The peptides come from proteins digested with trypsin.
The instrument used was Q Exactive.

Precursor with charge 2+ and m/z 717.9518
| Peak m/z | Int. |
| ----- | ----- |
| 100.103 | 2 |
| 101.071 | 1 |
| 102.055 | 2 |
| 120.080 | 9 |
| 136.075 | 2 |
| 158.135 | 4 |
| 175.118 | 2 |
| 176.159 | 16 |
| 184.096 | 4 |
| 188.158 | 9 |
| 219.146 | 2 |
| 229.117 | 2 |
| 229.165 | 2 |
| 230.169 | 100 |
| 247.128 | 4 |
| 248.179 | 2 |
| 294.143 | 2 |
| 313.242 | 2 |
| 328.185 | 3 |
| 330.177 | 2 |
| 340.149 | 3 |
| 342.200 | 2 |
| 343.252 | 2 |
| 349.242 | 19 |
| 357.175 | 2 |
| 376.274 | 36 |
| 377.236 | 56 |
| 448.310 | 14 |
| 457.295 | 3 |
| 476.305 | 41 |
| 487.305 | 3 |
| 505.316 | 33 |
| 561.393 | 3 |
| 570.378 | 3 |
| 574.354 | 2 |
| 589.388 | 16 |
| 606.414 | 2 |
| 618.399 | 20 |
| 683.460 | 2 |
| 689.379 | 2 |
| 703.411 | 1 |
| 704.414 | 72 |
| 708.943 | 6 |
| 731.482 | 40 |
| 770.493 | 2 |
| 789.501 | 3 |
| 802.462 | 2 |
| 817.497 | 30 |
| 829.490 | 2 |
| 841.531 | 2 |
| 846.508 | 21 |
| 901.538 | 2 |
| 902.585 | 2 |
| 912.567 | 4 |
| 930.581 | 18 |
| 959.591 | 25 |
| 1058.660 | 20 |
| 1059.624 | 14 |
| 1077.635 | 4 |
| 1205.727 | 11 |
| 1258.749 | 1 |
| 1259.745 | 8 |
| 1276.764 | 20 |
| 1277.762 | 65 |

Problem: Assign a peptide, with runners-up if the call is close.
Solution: (+229.16)-FVLDLIEK(+229.16)
Conf.: 0.99

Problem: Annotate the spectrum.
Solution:
102.06: E immonium
120.08: F immonium
229.12: internal LD
230.17: cleaved tag
328.19: internal VLD
342.20: internal LDL
349.24: a1
376.27: y1
377.24: b1
448.31: a2
476.31: b2
487.31: y2-H2O
505.32: y2
561.39: a3
589.39: b3
618.40: y3
704.41: b4
708.94: precursor-H2O++
731.48: y4
789.50: a5
817.50: b5
829.49: y5-NH3
846.51: y5
902.59: a6
912.57: b6-H2O
930.58: b6
959.59: y6
1058.66: y7
1059.62: b7

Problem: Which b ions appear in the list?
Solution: b1, b2, b3, b4, b5, b6 and b7.

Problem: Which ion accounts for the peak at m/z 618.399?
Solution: mz=618.399; ion=y3; description=the last 3 residues (IEK), charge 1+

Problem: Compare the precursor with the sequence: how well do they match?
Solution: Calculated m/z: 717.9523; error: -0.6 ppm.